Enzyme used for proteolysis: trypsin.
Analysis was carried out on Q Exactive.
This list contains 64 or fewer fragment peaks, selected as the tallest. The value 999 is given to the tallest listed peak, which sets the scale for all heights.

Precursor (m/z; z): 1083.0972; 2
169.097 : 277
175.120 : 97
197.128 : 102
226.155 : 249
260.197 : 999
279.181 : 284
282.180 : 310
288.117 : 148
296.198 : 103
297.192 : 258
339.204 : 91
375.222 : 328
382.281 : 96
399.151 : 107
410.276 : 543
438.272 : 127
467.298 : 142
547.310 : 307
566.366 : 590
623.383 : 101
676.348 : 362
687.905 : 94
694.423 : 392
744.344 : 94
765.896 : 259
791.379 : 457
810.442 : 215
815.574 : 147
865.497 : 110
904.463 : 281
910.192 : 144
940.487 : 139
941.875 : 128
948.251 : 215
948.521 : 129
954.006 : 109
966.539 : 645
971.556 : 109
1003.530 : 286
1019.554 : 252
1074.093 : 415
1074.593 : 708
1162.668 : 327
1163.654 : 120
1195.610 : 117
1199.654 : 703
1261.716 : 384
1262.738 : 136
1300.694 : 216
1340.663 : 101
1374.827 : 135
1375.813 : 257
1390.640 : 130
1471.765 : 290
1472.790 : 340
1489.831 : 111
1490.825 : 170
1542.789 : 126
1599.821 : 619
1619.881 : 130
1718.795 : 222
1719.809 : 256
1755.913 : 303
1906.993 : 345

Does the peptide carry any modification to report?
Nope.

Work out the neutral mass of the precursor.
In daltons, 2164.180, from (m/z − 1.00728) × 2.

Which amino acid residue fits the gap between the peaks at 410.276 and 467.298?
gap=57.022; residue=glycine (G); residue mass=57.021

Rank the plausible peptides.
  KPAIGVGAGNTPVVIDETADIK (confidence 99%)

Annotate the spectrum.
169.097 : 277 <internal PA>
175.120 : 97 <n/a>
197.128 : 102 <internal PV>
226.155 : 249 <b2>
260.197 : 999 <y2>
279.181 : 284 <b3-H2O>
282.180 : 310 <internal PAI>
288.117 : 148 <internal TAD>
296.198 : 103 <internal PVV>
297.192 : 258 <b3>
339.204 : 91 <internal PAIG>
375.222 : 328 <y3>
382.281 : 96 <a4>
399.151 : 107 <n/a>
410.276 : 543 <b4>
438.272 : 127 <internal PAIGV>
467.298 : 142 <b5>
547.310 : 307 <y5>
566.366 : 590 <b6>
623.383 : 101 <b7>
676.348 : 362 <y6>
687.905 : 94 <b15++>
694.423 : 392 <b8>
744.344 : 94 <n/a>
765.896 : 259 <n/a>
791.379 : 457 <y7>
810.442 : 215 <n/a>
815.574 : 147 <n/a>
865.497 : 110 <b10>
904.463 : 281 <y8>
910.192 : 144 <n/a>
940.487 : 139 <n/a>
941.875 : 128 <n/a>
948.251 : 215 <n/a>
948.521 : 129 <b11-H2O>
954.006 : 109 <n/a>
966.539 : 645 <b11>
971.556 : 109 <n/a>
1003.530 : 286 <y9>
1019.554 : 252 <n/a>
1074.093 : 415 <parent-H2O++>
1074.593 : 708 <parent-NH3++>
1162.668 : 327 <b13>
1163.654 : 120 <n/a>
1195.610 : 117 <n/a>
1199.654 : 703 <y11>
1261.716 : 384 <b14>
1262.738 : 136 <n/a>
1300.694 : 216 <y12>
1340.663 : 101 <n/a>
1374.827 : 135 <n/a>
1375.813 : 257 <n/a>
1390.640 : 130 <n/a>
1471.765 : 290 <y14>
1472.790 : 340 <n/a>
1489.831 : 111 <b16>
1490.825 : 170 <b16 isotope>
1542.789 : 126 <y15>
1599.821 : 619 <y16>
1619.881 : 130 <n/a>
1718.795 : 222 <n/a>
1719.809 : 256 <n/a>
1755.913 : 303 <y18>
1906.993 : 345 <n/a>

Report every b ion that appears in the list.
b2, b3, b4, b5, b6, b7, b8, b10, b11, b13, b14, b15 and b16.